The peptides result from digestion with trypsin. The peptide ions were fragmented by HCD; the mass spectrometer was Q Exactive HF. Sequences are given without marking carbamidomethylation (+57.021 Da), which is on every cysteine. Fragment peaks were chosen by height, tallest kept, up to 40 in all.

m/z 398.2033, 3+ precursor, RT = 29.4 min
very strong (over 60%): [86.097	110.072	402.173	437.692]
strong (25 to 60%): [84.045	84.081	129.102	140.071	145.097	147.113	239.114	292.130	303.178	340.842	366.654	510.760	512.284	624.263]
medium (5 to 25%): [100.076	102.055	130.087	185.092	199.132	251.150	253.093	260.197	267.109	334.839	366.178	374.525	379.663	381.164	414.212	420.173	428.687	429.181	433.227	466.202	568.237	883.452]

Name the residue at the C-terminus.
Lysine (K)

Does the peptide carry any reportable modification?
No, there is none to report.

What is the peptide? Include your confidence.
ATHEELDHIK 99%

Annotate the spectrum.
immonium E-H2O (84.05) | immonium K-NH3 (84.08) | immonium L/I (86.10) | immonium E (102.06) | immonium H (110.07) | y1-H2O (129.10) | y1-NH3 (130.09) | a2 (145.10) | y1 (147.11) | y3++ (199.13) | y2 (260.20) | y8+++ (340.84) | internal LDH (366.18) | y9+++ (374.53) | y7-H2O++ (433.23) | y8++ (510.76) | y4 (512.28) | b5 (568.24) | y7 (883.45)